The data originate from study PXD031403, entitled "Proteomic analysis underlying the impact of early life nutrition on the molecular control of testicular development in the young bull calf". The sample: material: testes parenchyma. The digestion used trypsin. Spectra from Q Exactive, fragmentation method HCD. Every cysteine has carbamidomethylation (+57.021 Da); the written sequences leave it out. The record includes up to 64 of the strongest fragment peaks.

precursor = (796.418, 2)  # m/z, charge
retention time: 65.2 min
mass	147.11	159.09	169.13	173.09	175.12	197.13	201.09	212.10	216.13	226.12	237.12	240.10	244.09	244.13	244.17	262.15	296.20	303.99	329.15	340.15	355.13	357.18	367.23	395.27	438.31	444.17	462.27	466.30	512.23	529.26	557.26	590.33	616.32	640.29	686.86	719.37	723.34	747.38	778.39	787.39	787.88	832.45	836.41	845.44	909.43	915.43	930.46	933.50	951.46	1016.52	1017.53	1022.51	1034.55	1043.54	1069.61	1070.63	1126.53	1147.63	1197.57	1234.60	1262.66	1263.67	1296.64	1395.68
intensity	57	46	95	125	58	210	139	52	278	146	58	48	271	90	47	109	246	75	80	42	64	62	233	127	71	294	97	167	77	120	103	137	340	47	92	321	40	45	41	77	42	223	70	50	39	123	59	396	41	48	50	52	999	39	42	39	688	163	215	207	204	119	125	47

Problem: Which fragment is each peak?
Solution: y1 +R at 175.12, y5 at 616.32, y8 +PSD at 915.43, y10 +PN at 1126.53, y11 +A at 1197.57, y12 +V at 1296.64, b2 +VP at 197.13, b3 +V at 296.20, b4 +V at 395.27, b5 +A at 466.30, a2 at 169.13, a5 at 438.31, int. PVVA at 367.23, imm. W at 159.09

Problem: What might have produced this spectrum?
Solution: {"VPVVAPNPSDPWTGR": "99%"}

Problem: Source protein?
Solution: E3 ubiquitin-protein ligase CBL (CBL, A0A3Q1LN00), residues 617 to 631.

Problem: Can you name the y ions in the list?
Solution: y1, y5, y8, y10, y11 and y12.